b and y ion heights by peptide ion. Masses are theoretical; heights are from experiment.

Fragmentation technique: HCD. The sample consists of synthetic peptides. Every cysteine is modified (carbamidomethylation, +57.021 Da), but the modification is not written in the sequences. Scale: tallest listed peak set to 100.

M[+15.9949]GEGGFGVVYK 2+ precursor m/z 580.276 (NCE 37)
147.113  52 y1+; 205.064  61 b2+; 310.176  100 y2+; 334.107  29 b3+; 356.705  1 y6++;
391.128  1 b4+; 409.245  48 y3+; 508.313  6 y4+; 565.334  26 y5+; 595.218  1 b6+;
652.240  2 b7+; 712.403  9 y6+; 751.308  2 b8+; 769.424  9 y7+; 826.446  32 y8+;
850.376  1 b9+; 955.488  5 y9+; 1012.510  9 y10+

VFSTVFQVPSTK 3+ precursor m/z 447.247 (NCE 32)
147.113  29 y1+; 216.626  90 y4++; 247.144  100 b2+; 248.160  9 y2+; 334.176  17 b3+;
335.193  8 y3+; 432.245  98 y4+; 435.224  52 b4+; 531.314  28 y5+; 534.292  67 b5+;
659.372  20 y6+; 681.361  9 b6+; 806.441  14 y7+

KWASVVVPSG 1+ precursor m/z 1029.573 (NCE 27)
260.124  3 y3+; 315.182  1 b2+; 359.193  1 y4+; 386.219  2 b3+; 473.251  1 b4+;
572.319  14 b5+; 671.388  28 b6+; 770.456  100 b7+; 867.509  3 b8+; 954.541  2 b9+

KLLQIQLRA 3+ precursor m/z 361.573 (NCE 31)
242.186  10 b2+; 246.156  12 y2+; 355.270  29 b3+; 359.240  83 y3+; 483.329  36 b4+;
487.299  100 y4+; 596.413  11 b5+; 600.383  20 y5+

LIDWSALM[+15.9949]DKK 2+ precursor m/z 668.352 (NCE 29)
147.113  7 y1+; 227.175  40 b2+; 275.208  22 y2+; 342.202  46 b3+; 390.235  6 y3+;
404.715  1 y7++; 497.755  17 y8++; 528.282  4 b4+; 537.270  10 y4+; 555.268  47 y9++;
611.810  22 y10++; 615.314  4 b5+; 650.354  15 y5+; 686.351  4 b6+; 721.391  25 y6+;
799.435  2 b7+; 808.423  61 y7+; 946.470  1 b8+; 994.503  35 y8+; 1061.497  2 b9+;
1109.530  100 y9+; 1222.614  4 y10+

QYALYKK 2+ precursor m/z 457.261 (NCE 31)
147.113  77 y1+; 275.208  65 y2+; 276.181  4 y4++; 292.129  10 b2+; 311.700  24 y5++;
363.166  11 b3+; 384.208  7 b6++; 393.231  6 y6++; 438.271  98 y3+; 551.355  56 y4+;
622.392  100 y5+; 767.409  16 b6+; 785.456  18 y6+